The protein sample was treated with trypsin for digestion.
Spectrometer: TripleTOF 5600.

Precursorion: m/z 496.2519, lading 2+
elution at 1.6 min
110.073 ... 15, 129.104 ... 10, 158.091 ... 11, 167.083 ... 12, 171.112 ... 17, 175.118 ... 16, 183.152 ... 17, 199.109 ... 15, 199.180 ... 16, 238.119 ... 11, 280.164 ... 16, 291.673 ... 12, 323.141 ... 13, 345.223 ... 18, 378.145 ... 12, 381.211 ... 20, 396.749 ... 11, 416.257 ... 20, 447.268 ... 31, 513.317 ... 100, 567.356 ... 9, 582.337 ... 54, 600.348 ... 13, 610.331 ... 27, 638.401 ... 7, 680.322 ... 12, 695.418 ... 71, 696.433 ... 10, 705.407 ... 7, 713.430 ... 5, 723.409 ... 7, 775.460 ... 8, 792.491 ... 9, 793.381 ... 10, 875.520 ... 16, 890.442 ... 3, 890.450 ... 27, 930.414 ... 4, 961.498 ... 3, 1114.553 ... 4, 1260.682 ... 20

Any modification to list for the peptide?
Yes, namely phosphorylation on S4.

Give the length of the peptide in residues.
9 amino acid residues.

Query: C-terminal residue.
R = arginine.

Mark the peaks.
y1 +R 175.118, y3 +GL 345.223, y4 +A 416.257, y5 +P 513.317, y6 +S[Phospho] 680.322, y7 +L 793.381, y8 +P 890.450, b2 +TP 199.109, y1-NH3 158.091, y6-H3PO4 582.337, y6-H3PO4++ 291.673, y7-H3PO4 695.418, b4-H3PO4 381.211, a2 171.112, precursor-H3PO4++ 447.268

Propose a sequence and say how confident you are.
  TPLS[Phospho]PAGLR	0.99

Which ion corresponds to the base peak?
The ion y5 accounts for m/z 513.317: the last 5 residues (PAGLR), charge 1+.

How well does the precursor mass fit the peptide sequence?
Calculation gives m/z 496.2522, hence an error of -0.7 ppm.

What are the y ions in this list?
y1, y3, y4, y5, y6, y7 and y8.